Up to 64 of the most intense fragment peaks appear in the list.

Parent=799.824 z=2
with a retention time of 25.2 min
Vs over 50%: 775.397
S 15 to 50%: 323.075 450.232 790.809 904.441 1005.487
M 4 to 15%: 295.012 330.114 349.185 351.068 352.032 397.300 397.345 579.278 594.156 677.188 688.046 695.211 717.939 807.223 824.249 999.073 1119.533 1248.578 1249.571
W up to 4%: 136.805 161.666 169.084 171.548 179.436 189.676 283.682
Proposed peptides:
#1 [+43.0058]-M[+15.9949]C[+57.0215]ENTEPVETSSR (90%)
Matched intensity: 63%; Protein match: Plexin domain-containing protein 2 (PLXDC2, Q6UX71); Location: 379-391; Species: Homo sapiens; Precursor neutral mass: 1597.633 Da; Order not fixed by the main ion series: M1-C2, P7-V8, S11-R13
Peak assignments: 349.185 (y3); 450.232 (y4); 579.278 (y5); 775.397 (y7); 904.441 (y8); 1005.487 (y9); 1119.533 (y10); 1248.578 (y11); 695.211 (b5); 824.249 (b6); 807.223 (b6-17); 1249.571 (y11+i)

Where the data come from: organism=Homo sapiens. Peptides were generated by digestion with trypsin. Dissociation method: HCD.